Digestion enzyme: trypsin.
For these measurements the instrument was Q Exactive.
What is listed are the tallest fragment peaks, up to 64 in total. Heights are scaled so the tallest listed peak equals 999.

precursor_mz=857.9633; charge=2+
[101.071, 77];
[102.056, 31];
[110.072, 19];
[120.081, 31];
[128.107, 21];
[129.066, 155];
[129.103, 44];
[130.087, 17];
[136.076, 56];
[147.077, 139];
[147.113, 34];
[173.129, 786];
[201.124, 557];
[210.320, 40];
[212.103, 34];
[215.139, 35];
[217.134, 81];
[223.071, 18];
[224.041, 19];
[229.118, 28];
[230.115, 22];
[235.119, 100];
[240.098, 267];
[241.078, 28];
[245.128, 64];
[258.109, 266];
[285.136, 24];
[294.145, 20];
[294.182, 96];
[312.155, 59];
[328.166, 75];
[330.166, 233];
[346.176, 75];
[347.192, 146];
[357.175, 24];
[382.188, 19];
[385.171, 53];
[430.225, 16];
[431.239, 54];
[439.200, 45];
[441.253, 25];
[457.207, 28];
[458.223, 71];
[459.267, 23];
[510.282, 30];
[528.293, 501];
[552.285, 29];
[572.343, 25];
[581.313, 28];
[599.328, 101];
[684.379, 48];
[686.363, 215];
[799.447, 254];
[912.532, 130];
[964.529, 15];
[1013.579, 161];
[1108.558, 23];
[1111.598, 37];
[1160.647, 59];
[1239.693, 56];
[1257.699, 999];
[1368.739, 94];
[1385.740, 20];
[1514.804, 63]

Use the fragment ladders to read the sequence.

The neutral mass calculated from the precursor m/z 857.9633 and charge 2+ is 1713.912 Da.

The y ladder begins at 19.018 (water plus a proton) and is read from the C-terminus:
y1 147.113: +128.095 = K
y2 294.182: +147.069 = F
y3 431.239: +137.057 = H
y4 528.293: +97.054 = P
y5 599.328: +71.035 = A
y6 686.363: +87.035 = S
y7 799.447: +113.084 = L/I
y8 912.532: +113.085 = L/I
y9 1013.579: +101.047 = T
y10 1160.647: +147.068 = F
y11 1257.699: +97.052 = P
y13 1514.804: +257.105 = a gap that may be A + W, or E + Q (this step gives no order)
Last y -> MH+ (whole peptide): 200.12 = a gap that may be L/I + S, or T + V (this step gives no order)

b ladder, read from the N-terminal end, beginning with a proton (1.007):
b2 201.124: +200.117 = a gap that may be L/I + S, or T + V (this step gives no order)
b3 330.166: +129.042 = E
b4 458.223: +128.057 = Q

So far the sequence reads [gap 200.117]EQPFTLLSAPHFK, with masses in place of the unread parts. Read L as L or I.

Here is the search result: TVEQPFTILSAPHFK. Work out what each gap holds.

TV accounts for the 200.117 gap (calc. 200.116).
Total: 1713.909 Da calculated, 1713.912 Da from the precursor.

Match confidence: 99%
Assignments: immonium Q (101.071), immonium E (102.056), immonium H (110.072), immonium F (120.081), y1-H2O (129.103), y1-NH3 (130.087), y1 (147.113), a2 (173.129), b2 (201.124), TI internal (215.139), PF-CO internal (217.134), VE internal (229.118), EQ-CO internal (230.115), PH internal (235.119), EQ-H2O internal (240.098), PF internal (245.128), EQ internal (258.109), HF internal (285.136), y2 (294.182), b3-H2O (312.155), PFT-H2O internal (328.166), b3 (330.166), PFT internal (346.176), VEQ internal (357.175), PHF internal (382.188), y3 (431.239), b4 (458.223), y4-H2O (510.282), y4 (528.293), PFTIL internal (572.343), y5 (599.328), y12-H2O++ (684.379), y6 (686.363), y7 (799.447), y8 (912.532), y9 (1013.579), y10 (1160.647), y11-H2O (1239.693), y11 (1257.699), y12-NH3 (1368.739), y13 (1514.804)